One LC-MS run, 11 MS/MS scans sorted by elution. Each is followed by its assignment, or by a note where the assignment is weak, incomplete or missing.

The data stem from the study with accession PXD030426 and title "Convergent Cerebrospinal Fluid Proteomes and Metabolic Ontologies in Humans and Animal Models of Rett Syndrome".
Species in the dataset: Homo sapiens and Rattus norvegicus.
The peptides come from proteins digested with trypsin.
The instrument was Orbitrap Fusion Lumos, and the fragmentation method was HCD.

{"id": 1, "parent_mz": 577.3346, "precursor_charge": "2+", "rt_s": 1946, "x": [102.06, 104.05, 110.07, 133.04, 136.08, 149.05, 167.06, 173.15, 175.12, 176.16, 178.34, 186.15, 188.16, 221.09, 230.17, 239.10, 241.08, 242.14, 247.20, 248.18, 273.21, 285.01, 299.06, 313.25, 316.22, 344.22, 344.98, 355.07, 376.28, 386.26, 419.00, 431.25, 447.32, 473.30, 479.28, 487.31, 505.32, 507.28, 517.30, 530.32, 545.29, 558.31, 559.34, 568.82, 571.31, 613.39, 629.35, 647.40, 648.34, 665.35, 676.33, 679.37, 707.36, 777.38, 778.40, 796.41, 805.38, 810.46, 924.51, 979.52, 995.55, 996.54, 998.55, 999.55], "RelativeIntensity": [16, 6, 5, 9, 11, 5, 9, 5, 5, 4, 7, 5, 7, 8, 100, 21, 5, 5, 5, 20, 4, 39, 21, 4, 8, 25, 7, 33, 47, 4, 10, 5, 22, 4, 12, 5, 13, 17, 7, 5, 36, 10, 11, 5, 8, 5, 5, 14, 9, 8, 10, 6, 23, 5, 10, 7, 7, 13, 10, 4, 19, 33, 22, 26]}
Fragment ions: none
Likeliest peptide: no peptide assigned

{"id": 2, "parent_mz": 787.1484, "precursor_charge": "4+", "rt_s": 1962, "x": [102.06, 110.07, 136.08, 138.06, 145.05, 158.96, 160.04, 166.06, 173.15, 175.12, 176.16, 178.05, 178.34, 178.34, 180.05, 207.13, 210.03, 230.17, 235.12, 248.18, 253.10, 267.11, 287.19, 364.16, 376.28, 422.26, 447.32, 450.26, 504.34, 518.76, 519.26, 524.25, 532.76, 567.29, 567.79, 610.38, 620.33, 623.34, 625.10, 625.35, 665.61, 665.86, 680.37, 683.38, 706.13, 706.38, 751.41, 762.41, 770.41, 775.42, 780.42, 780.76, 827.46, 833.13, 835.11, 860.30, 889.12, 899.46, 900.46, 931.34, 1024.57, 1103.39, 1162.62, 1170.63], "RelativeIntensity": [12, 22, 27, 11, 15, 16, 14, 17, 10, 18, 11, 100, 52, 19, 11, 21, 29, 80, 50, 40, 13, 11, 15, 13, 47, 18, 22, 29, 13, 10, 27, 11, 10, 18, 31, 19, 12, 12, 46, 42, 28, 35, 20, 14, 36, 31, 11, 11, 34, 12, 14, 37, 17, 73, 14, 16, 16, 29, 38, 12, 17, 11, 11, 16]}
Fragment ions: none
Likeliest peptide: unknown

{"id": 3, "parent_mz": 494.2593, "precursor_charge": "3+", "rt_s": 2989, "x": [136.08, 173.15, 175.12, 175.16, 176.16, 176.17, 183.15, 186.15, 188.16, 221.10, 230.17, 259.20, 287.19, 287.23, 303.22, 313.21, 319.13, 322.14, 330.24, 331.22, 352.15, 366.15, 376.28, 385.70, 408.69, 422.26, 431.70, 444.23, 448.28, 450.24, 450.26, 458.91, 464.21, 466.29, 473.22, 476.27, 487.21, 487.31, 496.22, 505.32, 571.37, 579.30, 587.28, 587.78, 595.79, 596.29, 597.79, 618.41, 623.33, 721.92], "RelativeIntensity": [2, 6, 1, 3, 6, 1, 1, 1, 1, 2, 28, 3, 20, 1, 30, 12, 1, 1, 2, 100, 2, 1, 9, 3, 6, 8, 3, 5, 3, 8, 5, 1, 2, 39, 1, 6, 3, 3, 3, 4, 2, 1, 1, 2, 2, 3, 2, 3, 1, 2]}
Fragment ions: none
Likeliest peptide: none found

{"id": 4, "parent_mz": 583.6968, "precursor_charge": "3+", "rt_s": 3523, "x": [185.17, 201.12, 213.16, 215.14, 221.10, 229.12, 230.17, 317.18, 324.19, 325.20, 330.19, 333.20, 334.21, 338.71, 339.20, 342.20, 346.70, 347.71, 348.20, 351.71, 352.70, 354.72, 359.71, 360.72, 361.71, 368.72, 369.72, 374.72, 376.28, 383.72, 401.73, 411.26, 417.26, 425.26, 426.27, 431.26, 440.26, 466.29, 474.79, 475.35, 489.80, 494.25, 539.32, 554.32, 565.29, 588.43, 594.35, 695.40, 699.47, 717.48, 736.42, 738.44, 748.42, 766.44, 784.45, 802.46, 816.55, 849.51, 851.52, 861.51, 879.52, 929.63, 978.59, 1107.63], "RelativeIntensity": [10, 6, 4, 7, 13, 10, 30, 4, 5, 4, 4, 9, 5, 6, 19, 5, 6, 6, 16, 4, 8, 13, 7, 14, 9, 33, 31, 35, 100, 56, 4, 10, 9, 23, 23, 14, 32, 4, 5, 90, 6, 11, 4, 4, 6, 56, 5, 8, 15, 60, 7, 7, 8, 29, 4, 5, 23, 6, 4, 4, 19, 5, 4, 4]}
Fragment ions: none
Likeliest peptide: no confident match

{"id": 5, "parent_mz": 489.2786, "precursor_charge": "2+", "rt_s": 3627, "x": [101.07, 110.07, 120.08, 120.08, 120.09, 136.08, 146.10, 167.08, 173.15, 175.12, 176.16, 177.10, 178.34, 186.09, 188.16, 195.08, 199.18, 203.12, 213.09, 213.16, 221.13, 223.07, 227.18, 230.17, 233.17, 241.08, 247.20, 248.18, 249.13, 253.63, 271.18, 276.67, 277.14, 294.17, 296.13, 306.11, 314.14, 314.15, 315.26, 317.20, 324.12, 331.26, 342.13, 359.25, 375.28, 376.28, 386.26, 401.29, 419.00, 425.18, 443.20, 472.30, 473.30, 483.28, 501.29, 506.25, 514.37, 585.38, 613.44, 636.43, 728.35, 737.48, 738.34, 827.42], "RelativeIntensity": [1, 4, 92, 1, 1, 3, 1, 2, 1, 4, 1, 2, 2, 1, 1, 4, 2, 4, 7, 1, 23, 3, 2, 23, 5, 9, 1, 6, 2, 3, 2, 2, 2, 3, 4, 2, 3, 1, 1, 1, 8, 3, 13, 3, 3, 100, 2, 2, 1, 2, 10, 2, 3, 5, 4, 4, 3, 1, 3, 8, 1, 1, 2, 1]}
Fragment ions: none
Likeliest peptide: no peptide assigned

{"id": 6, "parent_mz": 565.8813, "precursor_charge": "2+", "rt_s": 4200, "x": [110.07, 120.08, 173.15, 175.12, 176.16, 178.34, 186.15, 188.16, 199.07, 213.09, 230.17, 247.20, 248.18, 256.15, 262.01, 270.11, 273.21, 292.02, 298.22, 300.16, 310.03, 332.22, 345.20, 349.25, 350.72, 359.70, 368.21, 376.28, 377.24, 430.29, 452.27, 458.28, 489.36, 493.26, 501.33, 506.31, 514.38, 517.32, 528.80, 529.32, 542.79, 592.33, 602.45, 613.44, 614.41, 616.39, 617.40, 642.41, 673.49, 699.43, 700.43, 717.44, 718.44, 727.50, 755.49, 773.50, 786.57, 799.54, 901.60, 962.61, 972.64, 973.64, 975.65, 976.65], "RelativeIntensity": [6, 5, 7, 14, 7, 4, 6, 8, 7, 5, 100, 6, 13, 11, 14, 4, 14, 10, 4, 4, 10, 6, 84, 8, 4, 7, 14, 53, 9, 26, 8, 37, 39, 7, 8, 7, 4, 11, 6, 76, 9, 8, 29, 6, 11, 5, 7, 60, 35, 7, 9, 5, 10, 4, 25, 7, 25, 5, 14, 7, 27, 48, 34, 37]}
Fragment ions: none
Likeliest peptide: unassigned

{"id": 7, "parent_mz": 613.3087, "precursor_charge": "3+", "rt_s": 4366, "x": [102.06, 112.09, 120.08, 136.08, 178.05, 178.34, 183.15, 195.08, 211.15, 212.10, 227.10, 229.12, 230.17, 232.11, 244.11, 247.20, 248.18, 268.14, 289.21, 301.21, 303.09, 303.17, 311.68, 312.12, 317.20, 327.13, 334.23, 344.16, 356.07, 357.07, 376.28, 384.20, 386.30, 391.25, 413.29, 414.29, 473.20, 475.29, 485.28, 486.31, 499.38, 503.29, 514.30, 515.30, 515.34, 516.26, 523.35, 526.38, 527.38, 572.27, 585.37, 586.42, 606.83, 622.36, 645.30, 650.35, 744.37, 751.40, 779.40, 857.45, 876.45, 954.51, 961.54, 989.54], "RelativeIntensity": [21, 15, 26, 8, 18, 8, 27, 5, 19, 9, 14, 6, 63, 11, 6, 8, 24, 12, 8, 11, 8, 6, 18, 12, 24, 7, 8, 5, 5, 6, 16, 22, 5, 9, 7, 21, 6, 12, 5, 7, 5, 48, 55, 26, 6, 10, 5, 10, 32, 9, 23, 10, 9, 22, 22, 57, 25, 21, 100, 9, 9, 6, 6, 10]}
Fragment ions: none
Likeliest peptide: no confident match

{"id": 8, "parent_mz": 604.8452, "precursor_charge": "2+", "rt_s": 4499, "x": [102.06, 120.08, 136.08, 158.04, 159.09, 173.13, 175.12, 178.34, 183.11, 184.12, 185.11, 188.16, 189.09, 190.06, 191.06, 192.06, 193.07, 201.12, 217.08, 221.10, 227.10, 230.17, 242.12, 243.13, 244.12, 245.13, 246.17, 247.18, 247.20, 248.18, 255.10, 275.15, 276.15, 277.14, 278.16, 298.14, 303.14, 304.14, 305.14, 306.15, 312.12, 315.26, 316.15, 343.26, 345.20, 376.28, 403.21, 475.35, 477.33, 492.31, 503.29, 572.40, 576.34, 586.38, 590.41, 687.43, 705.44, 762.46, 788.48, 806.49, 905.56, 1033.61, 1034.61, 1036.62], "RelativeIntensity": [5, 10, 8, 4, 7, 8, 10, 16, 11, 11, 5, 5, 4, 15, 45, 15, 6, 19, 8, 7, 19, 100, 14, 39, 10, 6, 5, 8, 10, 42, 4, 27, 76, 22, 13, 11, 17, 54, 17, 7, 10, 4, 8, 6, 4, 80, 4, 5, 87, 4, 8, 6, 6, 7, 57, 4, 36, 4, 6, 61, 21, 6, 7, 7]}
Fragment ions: none
Likeliest peptide: not identified

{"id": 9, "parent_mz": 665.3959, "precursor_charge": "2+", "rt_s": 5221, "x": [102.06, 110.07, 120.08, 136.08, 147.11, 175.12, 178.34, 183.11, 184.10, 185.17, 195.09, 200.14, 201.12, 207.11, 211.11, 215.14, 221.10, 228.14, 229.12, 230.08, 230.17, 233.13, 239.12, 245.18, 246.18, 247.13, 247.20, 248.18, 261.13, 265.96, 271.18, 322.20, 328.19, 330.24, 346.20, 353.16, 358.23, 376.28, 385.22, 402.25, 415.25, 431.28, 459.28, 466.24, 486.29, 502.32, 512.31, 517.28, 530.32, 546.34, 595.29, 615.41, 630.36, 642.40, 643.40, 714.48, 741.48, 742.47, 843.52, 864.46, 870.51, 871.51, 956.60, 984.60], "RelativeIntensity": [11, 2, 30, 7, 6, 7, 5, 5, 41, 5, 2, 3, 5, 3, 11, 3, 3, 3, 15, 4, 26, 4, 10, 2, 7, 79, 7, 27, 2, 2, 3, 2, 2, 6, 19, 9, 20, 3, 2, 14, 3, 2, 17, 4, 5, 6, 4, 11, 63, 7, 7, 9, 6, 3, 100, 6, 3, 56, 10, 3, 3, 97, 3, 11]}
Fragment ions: none
Likeliest peptide: no confident match

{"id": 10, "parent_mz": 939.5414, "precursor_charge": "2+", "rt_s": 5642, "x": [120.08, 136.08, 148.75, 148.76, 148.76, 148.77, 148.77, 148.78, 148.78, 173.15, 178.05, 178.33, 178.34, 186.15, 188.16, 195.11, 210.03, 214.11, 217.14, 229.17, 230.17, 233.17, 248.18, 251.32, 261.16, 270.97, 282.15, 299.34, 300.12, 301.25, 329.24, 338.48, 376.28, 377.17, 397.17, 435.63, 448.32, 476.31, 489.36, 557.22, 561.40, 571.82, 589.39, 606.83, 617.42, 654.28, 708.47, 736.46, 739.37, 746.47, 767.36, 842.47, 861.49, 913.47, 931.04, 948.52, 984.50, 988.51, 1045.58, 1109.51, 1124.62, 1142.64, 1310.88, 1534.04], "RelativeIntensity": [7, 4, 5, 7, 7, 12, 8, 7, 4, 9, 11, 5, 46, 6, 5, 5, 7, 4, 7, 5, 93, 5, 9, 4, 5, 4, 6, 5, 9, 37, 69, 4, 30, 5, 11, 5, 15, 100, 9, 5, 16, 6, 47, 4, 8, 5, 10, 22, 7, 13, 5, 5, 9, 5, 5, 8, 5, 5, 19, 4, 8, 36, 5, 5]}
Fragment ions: 230.17: tag ion, 301.25: a1, 329.24: b1, 376.28: y1, 489.36: y2, 617.42: y3, 746.47: y4, 861.49: y5, 931.04: precursor-NH3 2+, 948.52: y6
Likeliest peptide: [TMT6plex]-VK[TMT6plex]EDSDEQIK[TMT6plex], very likely, 95%
Monoisotopic mass: 1877.0714 Da

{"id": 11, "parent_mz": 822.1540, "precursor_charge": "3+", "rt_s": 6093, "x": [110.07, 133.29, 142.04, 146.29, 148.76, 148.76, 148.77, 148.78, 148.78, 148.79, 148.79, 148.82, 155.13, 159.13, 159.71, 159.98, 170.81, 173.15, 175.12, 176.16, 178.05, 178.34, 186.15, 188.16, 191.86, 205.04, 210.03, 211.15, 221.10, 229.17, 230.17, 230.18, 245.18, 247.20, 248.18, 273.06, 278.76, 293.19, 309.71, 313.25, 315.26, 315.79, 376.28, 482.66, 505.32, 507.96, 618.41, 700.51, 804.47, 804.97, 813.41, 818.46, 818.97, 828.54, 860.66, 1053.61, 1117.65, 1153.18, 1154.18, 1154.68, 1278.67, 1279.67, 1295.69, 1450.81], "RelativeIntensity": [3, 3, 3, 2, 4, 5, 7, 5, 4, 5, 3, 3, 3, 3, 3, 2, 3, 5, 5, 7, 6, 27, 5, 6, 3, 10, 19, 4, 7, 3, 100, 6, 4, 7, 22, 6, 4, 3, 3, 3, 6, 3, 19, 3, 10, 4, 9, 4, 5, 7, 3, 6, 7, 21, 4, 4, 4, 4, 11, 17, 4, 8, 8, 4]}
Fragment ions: none
Likeliest peptide: not identified